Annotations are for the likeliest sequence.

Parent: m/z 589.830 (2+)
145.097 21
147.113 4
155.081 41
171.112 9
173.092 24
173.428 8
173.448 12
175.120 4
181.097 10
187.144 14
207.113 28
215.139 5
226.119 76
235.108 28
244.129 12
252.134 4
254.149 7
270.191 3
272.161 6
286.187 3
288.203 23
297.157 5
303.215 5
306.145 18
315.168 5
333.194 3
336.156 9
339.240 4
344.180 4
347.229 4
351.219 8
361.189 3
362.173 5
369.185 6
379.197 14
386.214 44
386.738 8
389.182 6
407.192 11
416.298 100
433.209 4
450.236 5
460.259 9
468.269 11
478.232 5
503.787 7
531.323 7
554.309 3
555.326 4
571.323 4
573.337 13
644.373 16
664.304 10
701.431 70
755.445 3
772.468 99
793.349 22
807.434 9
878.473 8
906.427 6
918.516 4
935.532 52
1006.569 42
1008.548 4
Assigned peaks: y1 (147.113), y2 (303.215), y3 (416.298), y4 (531.323), y6 (701.431), y6^2+ (351.219), y7 (772.468), y7^2+ (386.738), y8 (935.532), y8^2+ (468.269), y9 (1006.569), y9^2+ (503.787), y10^2+ (554.309), b2 (173.092), b3 (244.129), b4 (407.192), b5 (478.232), y2-17 (286.187), y5-17 (571.323), y7-17 (755.445), b2-18 (155.081), b3-18 (226.119), b4-18 (389.182), a2 (145.097), a4 (379.197), a5 (450.236), int LG (171.112), int AY-28 (207.113), int AY (235.108), int IR (270.191), int AYA (306.145), int TAY (336.156)
ID: ATAYALGDIRK
Match confidence: very high, 99%
Other candidates: n/a
Mods: none; Chemical formula: C52H87N15O16; Calculated monoisotopic mass: 1177.6455 Da; Matched intensity: 72%; Cleavages seen: 9 of 10; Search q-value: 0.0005; Protein match: inorganic diphosphatase (ppaC, Q18D73); Observed mass: 1177.645 Da; Order taken from the database: L6-G7

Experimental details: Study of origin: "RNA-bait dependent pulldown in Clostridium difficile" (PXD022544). The sample was prepared from Clostridioides difficile 630. Experimental condition: strain: 630; material: cell lysate; extract: RNA-bait pull-down eluate (streptavidin beads). Digested with trypsin. Instrument: Orbitrap Fusion (fragmentation by HCD).